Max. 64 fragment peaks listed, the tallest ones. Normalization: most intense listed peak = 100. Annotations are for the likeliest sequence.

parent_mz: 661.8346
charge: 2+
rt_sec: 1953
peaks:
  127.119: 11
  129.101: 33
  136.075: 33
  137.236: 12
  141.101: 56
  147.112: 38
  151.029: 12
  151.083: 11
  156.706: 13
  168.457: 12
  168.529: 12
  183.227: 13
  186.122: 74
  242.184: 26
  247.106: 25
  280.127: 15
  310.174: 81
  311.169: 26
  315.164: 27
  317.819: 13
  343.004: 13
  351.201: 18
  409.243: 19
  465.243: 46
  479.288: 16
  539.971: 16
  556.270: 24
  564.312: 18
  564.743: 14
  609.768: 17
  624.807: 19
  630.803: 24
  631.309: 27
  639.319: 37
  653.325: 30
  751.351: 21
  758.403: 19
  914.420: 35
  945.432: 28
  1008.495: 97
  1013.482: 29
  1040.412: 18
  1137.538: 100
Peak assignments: {"147.112": "y(1)", "310.174": "y(2)", "409.243": "y(3)", "758.403": "y(6)", "1008.495": "y(8)", "1137.538": "y(9)", "315.164": "b(2)", "751.351": "b(6)", "914.420": "b(7)", "1013.482": "b(8)", "129.101": "y(1)-H2O", "136.075": "Y immonium"}
Leading candidate: K(cam)ESYSVYVYK
Match confidence: possible
Close rivals: (cam)-KESYSVYVYK (possible)
The fragments leave the site open.
Observed mass: 1321.655 Da

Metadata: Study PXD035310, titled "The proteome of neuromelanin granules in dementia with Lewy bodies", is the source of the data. Source species: Homo sapiens. Cleaved with trypsin. Fragmentation by HCD; spectra measured on Orbitrap Fusion Lumos.